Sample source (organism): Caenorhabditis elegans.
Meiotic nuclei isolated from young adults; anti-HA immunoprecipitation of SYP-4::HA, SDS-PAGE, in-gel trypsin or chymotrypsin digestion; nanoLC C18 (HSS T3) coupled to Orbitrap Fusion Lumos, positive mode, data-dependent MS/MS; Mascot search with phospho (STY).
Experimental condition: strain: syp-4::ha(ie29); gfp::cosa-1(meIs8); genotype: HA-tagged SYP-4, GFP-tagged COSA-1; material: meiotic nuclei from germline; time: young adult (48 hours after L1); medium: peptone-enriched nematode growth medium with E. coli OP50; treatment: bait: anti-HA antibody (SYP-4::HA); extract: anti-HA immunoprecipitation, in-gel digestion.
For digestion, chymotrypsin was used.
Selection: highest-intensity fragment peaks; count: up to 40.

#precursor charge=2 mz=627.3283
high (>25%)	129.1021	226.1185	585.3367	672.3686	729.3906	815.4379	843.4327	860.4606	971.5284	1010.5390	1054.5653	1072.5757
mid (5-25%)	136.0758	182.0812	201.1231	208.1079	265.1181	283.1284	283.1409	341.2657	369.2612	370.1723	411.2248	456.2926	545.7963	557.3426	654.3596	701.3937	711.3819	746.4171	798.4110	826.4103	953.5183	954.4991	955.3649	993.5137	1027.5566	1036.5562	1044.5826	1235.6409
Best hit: RIVSESGNKTY - 99%
Modified residues: none; Error: +0.7 ppm; Matched intensity: 61%; Bond coverage: 8 of 10; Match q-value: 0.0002; Species: Caenorhabditis elegans; Measured neutral mass: 1252.642 Da; Termini: one end was not made by the enzyme; Stretches of unproven order: R1-V3
Explained peaks: 136.0758 is imm(Y) | 182.0812 is y1 | 265.1181 is y2-H2O | 283.1284 is y2 | 341.2657 is a3 | 369.2612 is b3 | 411.2248 is y3 | 456.2926 is b4 | 557.3426 is a5 | 585.3367 is b5 | 654.3596 is b6-H2O | 672.3686 is b6 | 701.3937 is a7 | 711.3819 is b7-H2O | 729.3906 is b7 | 815.4379 is a8 | 826.4103 is b8-NH3 | 843.4327 is b8 | 953.5183 is b9-H2O | 954.4991 is b9-NH3 | 971.5284 is b9 | 1044.5826 is a10 | 1054.5653 is b10-H2O | 1072.5757 is b10